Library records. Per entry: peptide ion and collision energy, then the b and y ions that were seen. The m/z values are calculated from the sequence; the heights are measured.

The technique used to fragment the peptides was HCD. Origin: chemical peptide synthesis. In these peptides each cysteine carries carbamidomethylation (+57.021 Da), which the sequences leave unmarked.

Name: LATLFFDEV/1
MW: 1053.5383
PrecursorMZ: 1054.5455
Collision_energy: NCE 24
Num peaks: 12
247.129 4 y_2
286.176 21 b_3
362.156 9 y_3
399.260 36 b_4
509.224 23 y_4
546.329 100 b_5
656.293 98 y_5
693.397 72 b_6
769.377 34 y_6
808.424 95 b_7
870.424 38 y_7
937.467 99 b_8

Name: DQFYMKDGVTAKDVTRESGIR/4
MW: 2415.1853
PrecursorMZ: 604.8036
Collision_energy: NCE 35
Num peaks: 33
175.119 29 y_1
244.093 100 b_2
288.203 2 y_2
345.224 2 y_3
359.204 1 y_6 2+
387.551 6 y_10 3+
391.161 16 b_3
409.728 3 y_7 2+
411.230 7 y_11 3+
432.257 10 y_4
444.913 17 y_12 3+
459.262 43 y_8 2+
477.935 2 y_13 3+
496.942 9 y_14 3+
516.775 33 y_9 2+
535.285 7 y_15 3+
554.225 3 b_4
561.299 5 y_5
577.983 35 y_16 3+
580.823 35 y_10 2+
616.341 43 y_11 2+
621.663 29 y_17 3+
666.865 73 y_12 2+
676.018 26 y_18 3+
716.399 7 y_13 2+
717.400 2 y_6
725.041 30 y_19 3+
744.910 50 y_14 2+
802.424 60 y_15 2+
866.471 26 y_16 2+
917.516 2 y_8
931.991 12 y_17 2+
985.408 3 b_8

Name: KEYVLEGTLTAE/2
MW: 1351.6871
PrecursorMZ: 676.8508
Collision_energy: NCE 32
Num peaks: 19
148.060 100 y_1
219.098 83 y_2
258.145 12 b_2
320.145 23 y_3
381.705 4 b_6 2+
421.208 9 b_3
433.229 4 y_4
460.740 5 b_8 2+
520.277 26 b_4
534.277 5 y_5
567.806 13 b_10 2+
633.361 34 b_5
762.403 32 b_6
819.425 19 b_7
833.425 5 y_8
920.472 66 b_8
1033.556 38 b_9
1134.604 23 b_10
1205.641 10 b_11

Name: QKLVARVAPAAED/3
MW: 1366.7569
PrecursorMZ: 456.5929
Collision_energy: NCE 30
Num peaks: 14
134.045 100 y_1
257.161 4 b_2
263.087 9 y_2
370.245 6 b_3
398.264 2 b_7 2+
433.782 18 b_8 2+
482.309 4 b_9 2+
517.827 27 b_10 2+
553.346 27 b_11 2+
617.867 4 b_12 2+
795.520 3 b_7
866.557 9 b_8
1034.647 4 b_10
1105.684 4 b_11

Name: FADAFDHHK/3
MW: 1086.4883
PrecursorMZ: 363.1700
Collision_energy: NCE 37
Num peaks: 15
147.113 24 y_1
211.119 2 y_3 2+
219.113 18 b_2
268.632 3 y_4 2+
284.172 100 y_2
334.140 17 b_3
342.167 6 y_5 2+
377.685 4 y_6 2+
421.231 46 y_3
435.199 1 y_7 2+
471.199 15 b_8 2+
536.258 25 y_4
683.326 17 y_5
754.363 6 y_6
869.390 3 y_7

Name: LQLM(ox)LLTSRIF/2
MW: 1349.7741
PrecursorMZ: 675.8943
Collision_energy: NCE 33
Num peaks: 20
166.086 3 y_1
242.150 100 b_2
279.170 3 y_2
355.234 24 b_3
435.271 6 y_3
498.781 3 y_8 2+
502.269 14 b_4
522.303 21 y_4
536.813 11 b_9 2+
555.323 5 y_9 2+
615.353 6 b_5
619.352 1 y_10 2+
623.351 60 y_5
728.438 2 b_6
736.435 52 y_6
849.519 52 y_7
996.555 31 y_8
1072.618 2 b_9
1109.639 44 y_9
1237.697 2 y_10